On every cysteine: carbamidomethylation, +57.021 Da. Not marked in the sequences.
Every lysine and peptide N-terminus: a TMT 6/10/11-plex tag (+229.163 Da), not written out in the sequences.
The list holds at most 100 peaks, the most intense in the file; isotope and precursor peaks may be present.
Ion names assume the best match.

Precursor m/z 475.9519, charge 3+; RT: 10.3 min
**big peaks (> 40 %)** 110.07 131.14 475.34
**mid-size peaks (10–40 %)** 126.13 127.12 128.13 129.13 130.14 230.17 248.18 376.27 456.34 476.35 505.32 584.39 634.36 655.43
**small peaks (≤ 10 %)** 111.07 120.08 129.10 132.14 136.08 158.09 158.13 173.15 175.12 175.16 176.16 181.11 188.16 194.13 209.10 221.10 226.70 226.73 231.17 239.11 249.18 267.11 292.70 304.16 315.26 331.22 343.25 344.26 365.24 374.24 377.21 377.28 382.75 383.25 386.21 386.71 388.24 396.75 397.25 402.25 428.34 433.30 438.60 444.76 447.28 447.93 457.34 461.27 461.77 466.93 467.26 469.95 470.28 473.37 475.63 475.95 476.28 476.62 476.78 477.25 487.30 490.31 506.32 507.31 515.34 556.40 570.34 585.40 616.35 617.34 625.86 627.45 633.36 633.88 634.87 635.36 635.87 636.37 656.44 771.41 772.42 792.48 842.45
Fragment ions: 376.27 [y1 +K], 505.32 [y2 +E], 634.36 [y3 +E], 771.41 [y4 +H], 386.21 [y4++], 842.45 [y5 +A], 343.25 [b1 +L], 456.34 [b2 +I], 584.39 [b3 +Q], 655.43 [b4 +A], 396.75 [b5++ +H], 461.27 [b6++ +E], 487.30 [y2-H2O], 616.35 [y3-H2O], 377.21 [y4-H2O++], 388.24 [b5-NH3++], 315.26 [a1], 428.34 [a2], 556.40 [a3], 469.95 [parent-H2O+++], 475.95 [parent+++], 181.11 [internal AH-CO], 209.10 [internal AH], 239.11 [internal HE-CO], 267.11 [internal HE], 110.07 [immonium H], 230.17 [intact tag], 126.13 [reporter], 127.12 [reporter], 128.13 [reporter], 129.13 [reporter], 130.14 [reporter], 131.14 [reporter], 111.07 [immonium H 13C], 132.14 [reporter 13C], 231.17 [intact tag 13C], 344.26 [b1 13C], 377.28 [y1 13C], 386.71 [y4++ 13C], 397.25 [b5++ 13C], 457.34 [b2 13C], 461.77 [b6++ 13C], 470.28 [parent-H2O+++ 13C], 506.32 [y2 13C], 507.31 [y2 13C2], 585.40 [b3 13C], 617.34 [y3-H2O 13C], 635.36 [y3 13C], 636.37 [y3 13C2], 656.44 [b4 13C], 772.42 [y4 13C]
Sequences that fit: {"LIQAHEEK": "confident"}
Modified residues: only the fixed ones
Molecular formula: C58[13C]8H110N14[15N]2O18
Calculated mass: 1424.8393 Da
Cleavages seen: 7 of 7
Residues whose order the peaks leave open: none

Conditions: The origin of the sample is Arabidopsis thaliana. Sample details: material: whole seedlings. The protease here was trypsin. Acquired on Q Exactive with HCD.